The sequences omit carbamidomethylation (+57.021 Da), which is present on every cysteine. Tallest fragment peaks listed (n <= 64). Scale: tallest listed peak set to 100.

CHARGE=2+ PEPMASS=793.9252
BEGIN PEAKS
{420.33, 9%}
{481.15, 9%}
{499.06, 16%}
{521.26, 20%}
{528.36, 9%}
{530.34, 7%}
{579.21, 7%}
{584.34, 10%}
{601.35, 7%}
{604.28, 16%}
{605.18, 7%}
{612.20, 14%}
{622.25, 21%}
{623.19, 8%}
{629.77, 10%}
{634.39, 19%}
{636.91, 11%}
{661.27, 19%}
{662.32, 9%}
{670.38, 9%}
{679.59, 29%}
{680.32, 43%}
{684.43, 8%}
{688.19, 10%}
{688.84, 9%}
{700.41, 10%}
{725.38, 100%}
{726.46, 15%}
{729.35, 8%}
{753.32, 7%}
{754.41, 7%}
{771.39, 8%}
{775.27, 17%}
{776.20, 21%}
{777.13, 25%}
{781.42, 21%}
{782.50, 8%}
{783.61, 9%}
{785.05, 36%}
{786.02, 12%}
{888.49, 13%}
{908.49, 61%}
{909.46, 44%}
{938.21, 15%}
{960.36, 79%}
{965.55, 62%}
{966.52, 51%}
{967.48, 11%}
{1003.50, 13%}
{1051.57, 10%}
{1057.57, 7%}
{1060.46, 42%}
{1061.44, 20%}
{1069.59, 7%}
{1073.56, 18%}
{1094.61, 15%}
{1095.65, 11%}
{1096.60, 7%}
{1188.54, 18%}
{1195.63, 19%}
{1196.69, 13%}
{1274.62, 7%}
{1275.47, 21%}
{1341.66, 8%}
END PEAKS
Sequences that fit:
- VEYTEGPPLAAGGVVK [very high]
Mods: none | Chemical formula: C72H115N17O23 | Calculated mass: 1585.8352 Da | Matched intensity: 35% | Bond coverage: 8 of 15 | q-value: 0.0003
Fragment matches: 530.34 = y6; 584.34 = y7-NH3; 601.35 = y7; 604.28 = b5-H2O; 622.25 = b5; 623.19 = b5 isotope; 661.27 = b6-H2O; 662.32 = b6-H2O isotope; 680.32 = y14++; 776.20 = b7; 785.05 = p-H2O++; 908.49 = y10; 909.46 = y10 isotope; 965.55 = y11; 1057.57 = b10; 1094.61 = y12; 1095.65 = y12 isotope; 1195.63 = y13; 1196.69 = y13 isotope

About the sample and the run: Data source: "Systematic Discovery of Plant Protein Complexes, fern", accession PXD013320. Species sampled: Ceratopteris richardii. Protease for the digest: trypsin. Analysis was carried out on Orbitrap Fusion. Fragment m/z values are accurate only to about 0.5.